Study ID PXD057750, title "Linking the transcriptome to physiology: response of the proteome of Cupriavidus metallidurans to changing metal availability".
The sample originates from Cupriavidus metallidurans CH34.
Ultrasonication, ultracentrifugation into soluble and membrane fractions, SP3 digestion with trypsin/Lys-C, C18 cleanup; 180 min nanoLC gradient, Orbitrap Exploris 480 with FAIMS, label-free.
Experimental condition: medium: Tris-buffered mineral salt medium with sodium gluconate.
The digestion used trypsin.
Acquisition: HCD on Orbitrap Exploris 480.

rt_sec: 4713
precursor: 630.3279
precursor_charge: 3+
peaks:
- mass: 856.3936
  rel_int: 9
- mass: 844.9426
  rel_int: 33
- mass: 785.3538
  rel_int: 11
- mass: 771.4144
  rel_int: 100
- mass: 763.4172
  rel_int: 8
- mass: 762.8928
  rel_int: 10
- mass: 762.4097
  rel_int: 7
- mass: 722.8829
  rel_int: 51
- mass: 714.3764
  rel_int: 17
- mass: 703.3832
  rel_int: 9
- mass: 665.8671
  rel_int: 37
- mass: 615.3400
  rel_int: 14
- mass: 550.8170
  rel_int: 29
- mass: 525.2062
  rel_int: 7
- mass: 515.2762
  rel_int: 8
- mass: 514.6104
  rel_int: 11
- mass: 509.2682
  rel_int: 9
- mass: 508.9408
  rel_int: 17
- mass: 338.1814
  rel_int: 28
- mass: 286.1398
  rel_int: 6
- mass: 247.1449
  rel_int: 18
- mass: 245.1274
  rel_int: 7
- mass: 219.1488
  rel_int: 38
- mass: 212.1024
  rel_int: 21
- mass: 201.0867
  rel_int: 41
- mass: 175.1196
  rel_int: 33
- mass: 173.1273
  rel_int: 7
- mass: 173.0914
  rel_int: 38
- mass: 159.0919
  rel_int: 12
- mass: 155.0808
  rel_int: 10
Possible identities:
1) AEFPNTEGALRPGQFVR, probability 0.99
PTMs: none
Chemical formula: C84H129N25O25
Theoretical neutral mass: 1887.9591 Da
Mass error: +1.4 ppm
Explained intensity: 81%
Bond coverage: 8 of 16
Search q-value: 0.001
From protein: Cation/multidrug efflux system, mebrane-fusion component (acrA, Q1LMP4)
Protein positions: 279-295
Neutral mass: 1887.962 Da
Order not shown by the fragments: A1-E2, G8-R11, P12-V16
Annotated peaks: 155.0808 (internal PG), 173.0914 (a2), 175.1196 (y1), 201.0867 (b2), 212.1024 (internal PN), 219.1488 (internal FV-CO), 245.1274 (internal FP), 247.1449 (internal FV), 514.6104 (y14(3+)), 550.8170 (y10(2+)), 615.3400 (y11(2+)), 665.8671 (y12(2+)), 703.3832 (y6), 714.3764 (y13-NH3(2+)), 722.8829 (y13(2+)), 762.4097 (y14-H2O(2+)), 762.8928 (y14-NH3(2+)), 771.4144 (y14(2+)), 844.9426 (y15(2+))